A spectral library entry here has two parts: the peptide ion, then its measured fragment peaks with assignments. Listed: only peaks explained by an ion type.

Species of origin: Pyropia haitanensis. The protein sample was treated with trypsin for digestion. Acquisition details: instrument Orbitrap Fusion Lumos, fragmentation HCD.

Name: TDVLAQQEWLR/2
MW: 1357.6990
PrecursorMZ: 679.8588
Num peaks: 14
175.119 236 y(1)
189.087 89 a(2)
217.082 431 b(2)
316.151 437 b(3)
474.285 114 y(3)
603.331 99 y(4)
731.393 262 y(5)
841.425 91 y(6)-H2O
842.404 137 y(6)-NH3
859.442 571 y(6)
913.446 113 y(7)-NH3
930.484 999 y(7)
1043.566 648 y(8)
1142.630 159 y(9)
Match confidence: very high

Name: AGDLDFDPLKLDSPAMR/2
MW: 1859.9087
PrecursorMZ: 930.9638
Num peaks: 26
175.119 303 y(1)
183.149 58 internal PL-CO
211.144 43 internal PL
229.120 92 internal DL
244.093 336 b(3)
339.240 65 internal PLK
344.147 75 internal DLD
401.166 55 internal GDLD
454.201 68 b(5)-H2O
457.227 53 y(4)-NH3
459.244 56 y(8) 2+
472.208 142 b(5)
474.252 111 y(4)
561.285 587 y(5)
564.320 138 y(10) 2+
567.350 58 internal PLKLD
676.314 221 y(6)
734.302 99 b(7)
789.400 304 y(7)
809.422 88 y(14) 2+
917.484 218 y(8)
1030.583 108 y(9)
1127.628 999 y(10)
1242.639 205 y(11)
1389.703 112 y(12)
1504.740 97 y(13)
Match confidence: very high

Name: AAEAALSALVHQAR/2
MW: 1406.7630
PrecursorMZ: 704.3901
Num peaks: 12
143.082 149 b(2)
175.118 199 y(1)
272.125 406 b(3)
343.165 244 b(4)
414.201 396 b(5)
511.275 219 y(4)
723.422 340 y(6)
794.471 359 y(7)
881.500 999 y(8)
994.588 572 y(9)
1065.624 457 y(10)
1136.652 135 y(11)
Match confidence: very high

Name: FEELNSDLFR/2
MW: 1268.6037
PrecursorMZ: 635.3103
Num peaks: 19
120.080 639 imm(F)
175.119 230 y(1)
249.124 701 a(2)
259.095 100 internal EE
277.119 605 b(2)
322.191 63 y(2)
406.164 326 b(3)
435.274 223 y(3)
550.303 83 y(4)
626.312 57 parent-H2O 2+
637.332 333 y(5)
734.351 87 y(6)-NH3
751.376 702 y(6)
847.448 96 y(7)-NH3
864.462 539 y(7)
975.490 125 y(8)-H2O
976.481 133 y(8)-NH3
993.506 999 y(8)
1122.548 219 y(9)
Match confidence: very high

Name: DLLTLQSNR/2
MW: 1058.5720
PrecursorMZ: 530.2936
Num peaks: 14
175.118 88 y(1)
201.122 658 a(2)
229.117 435 b(2)
342.205 68 b(3)
376.194 152 y(3)
407.228 56 y(7)-H2O 2+
443.249 69 b(4)
487.233 37 y(4)-NH3
504.254 342 y(4)
617.339 484 y(5)
700.375 33 y(6)-H2O
701.363 77 y(6)-NH3
718.387 999 y(6)
831.470 436 y(7)
Match confidence: very high